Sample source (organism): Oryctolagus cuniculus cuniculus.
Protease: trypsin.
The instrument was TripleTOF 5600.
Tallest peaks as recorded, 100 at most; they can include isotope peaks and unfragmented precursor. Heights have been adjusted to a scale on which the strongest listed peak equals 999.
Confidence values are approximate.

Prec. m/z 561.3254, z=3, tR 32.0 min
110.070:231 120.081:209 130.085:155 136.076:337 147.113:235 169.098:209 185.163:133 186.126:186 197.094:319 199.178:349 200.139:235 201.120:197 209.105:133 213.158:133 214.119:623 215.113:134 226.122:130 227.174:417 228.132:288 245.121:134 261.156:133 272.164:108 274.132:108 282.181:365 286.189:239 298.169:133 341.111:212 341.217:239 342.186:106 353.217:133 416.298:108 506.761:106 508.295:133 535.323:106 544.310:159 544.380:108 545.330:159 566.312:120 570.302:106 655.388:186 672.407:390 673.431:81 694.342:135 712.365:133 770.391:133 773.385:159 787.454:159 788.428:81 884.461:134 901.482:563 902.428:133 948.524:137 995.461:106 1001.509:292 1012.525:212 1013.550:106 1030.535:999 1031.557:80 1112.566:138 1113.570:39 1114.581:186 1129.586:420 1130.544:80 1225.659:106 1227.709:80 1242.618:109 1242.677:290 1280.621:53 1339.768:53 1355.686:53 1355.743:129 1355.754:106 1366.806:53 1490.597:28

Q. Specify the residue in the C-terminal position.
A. Lysine, symbol K.

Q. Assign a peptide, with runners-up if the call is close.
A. VNILLVENDQQLRK
Estimated probability: 0.99

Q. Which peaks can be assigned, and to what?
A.
| m/z | ion |
|---|---|
| 147.113 | y1 +K |
| 416.298 | y3 +LR |
| 672.407 | y5 +QQ |
| 787.454 | y6 +D |
| 901.482 | y7 +N |
| 1030.535 | y8 +E |
| 1129.586 | y9 +V |
| 1242.677 | y10 +L |
| 1355.754 | y11 +L |
| 214.119 | b2 +VN |
| 130.085 | y1-NH3 |
| 286.189 | y2-NH3 |
| 200.139 | y3-NH3 2+ |
| 655.388 | y5-NH3 |
| 884.461 | y7-NH3 |
| 1012.525 | y8-H2O |
| 506.761 | y8-H2O 2+ |
| 1112.566 | y9-NH3 |
| 1225.659 | y10-NH3 |
| 197.094 | b2-NH3 |
| 186.126 | a2 |
| 185.163 | internal LV-CO |
| 213.158 | internal LV |
| 227.174 | internal IL |
| 228.132 | internal NI |
| 341.217 | internal NIL |
| 1113.570 | y9-NH3 isotope |

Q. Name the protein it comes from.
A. Long-chain-fatty-acid--CoA ligase ACSBG2 (ACSBG2, G1SYQ7), residues 169 to 182.

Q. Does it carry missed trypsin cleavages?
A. 1, after R13.

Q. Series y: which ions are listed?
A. y1, y3, y5, y6, y7, y8, y9, y10 and y11.